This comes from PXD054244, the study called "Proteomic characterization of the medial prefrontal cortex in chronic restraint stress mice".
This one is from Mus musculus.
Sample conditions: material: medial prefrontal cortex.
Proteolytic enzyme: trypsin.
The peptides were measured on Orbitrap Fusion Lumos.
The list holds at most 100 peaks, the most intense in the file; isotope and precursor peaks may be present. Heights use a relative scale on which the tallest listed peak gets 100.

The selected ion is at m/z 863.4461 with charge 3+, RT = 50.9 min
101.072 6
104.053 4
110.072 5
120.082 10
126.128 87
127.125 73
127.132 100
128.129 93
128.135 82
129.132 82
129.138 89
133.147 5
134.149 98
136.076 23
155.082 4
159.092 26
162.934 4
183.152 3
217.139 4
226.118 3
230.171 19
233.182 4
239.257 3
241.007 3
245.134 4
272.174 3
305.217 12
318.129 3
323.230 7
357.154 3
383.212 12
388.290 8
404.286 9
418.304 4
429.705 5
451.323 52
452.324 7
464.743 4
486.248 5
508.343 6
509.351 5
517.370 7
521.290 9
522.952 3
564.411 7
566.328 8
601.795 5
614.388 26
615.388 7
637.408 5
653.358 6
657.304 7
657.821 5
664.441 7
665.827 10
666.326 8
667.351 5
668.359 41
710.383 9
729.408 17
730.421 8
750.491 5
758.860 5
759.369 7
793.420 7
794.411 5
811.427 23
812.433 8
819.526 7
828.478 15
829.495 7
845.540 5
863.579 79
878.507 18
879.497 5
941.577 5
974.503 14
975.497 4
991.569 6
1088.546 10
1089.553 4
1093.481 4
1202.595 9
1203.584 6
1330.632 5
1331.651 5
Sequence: [+304.2071]-FNSGTYNNQWMIVDYK[+304.2071], 99%
Formula: C106[13C]14H176N24[15N]4O33S
Calculated mass: 2587.3026 Da
Mass error: +5.3 ppm
Matched intensity: 72%
Cleavages seen: 13 of 15
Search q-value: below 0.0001
Source protein: Putative phospholipase B-like 2 (Plbd2, Q3TCN2)
Residues: 374-389
Species: Mus musculus
Peaks accounted for: 101.072 Q immonium, 104.053 M immonium, 120.082 F immonium, 126.128 reporter, 127.125 reporter, 127.132 reporter, 128.129 reporter, 128.135 reporter, 129.132 reporter, 129.138 reporter, 133.147 reporter, 134.149 reporter, 136.076 Y immonium, 159.092 W immonium, 217.139 int. MI-CO, 245.134 int. MI, 305.217 tag ion, 318.129 int. WM, 357.154 int. NNQ, 451.323 y_1+, 452.324 y_1+ isotope, 566.328 b_2+, 614.388 y_2+, 615.388 y_2+ isotope, 653.358 b_3+, 710.383 b_4+, 729.408 y_3+, 793.420 b_5-H2O+, 794.411 b_5-NH3+, 811.427 b_5+, 812.433 b_5+ isotope, 828.478 y_4+, 941.577 y_5+, 974.503 b_6+, 1088.546 b_7+, 1089.553 b_7+ isotope, 1202.595 b_8+, 1330.632 b_9+